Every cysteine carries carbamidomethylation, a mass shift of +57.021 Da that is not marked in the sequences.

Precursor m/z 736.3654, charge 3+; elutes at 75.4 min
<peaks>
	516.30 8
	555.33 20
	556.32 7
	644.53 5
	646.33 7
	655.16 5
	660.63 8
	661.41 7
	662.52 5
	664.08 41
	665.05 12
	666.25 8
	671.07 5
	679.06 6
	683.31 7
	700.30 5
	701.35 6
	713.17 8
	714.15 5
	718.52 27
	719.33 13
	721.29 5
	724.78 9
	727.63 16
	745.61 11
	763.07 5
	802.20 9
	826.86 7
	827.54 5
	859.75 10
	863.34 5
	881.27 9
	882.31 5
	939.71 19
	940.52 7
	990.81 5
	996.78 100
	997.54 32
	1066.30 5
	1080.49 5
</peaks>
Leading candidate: SQNCDIYPGKDFVQPPTKI
ID confidence: 0.99
Modified residues: only the fixed ones
Theoretical neutral mass: 2206.0729 Da
Intensity explained: 55%
Cleavages seen: 9 of 18
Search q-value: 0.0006
Protein: Kininogen-1 (KNG1, P01042)
Residues: 245-263
Organism: Homo sapiens
Observed mass: 2206.074 Da
Peptide ends: one end was not made by the enzyme
Ion assignments: 996.78 y17^2; 664.08 y12^2; 555.33 y5; 939.71 y16^2; 745.61 y13^2; 859.75 y15^2; 881.27 b7; 802.20 y14^2; 713.17 b12^2; 826.86 b14^2; 683.31 y6; 556.32 y5 13C; 700.30 b6-H2O; 763.07 b13^2; 882.31 b7 13C; 863.34 b7-H2O

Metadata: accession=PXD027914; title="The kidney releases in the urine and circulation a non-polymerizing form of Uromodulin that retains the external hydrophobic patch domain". organism=Homo sapiens. The sample: method: Orbitrap Fusion Lumos, chymotrypsin digest, CID. Digested with chymotrypsin. The spectra were recorded with CID fragmentation. Expect fragment mass errors of up to 0.5 m/z.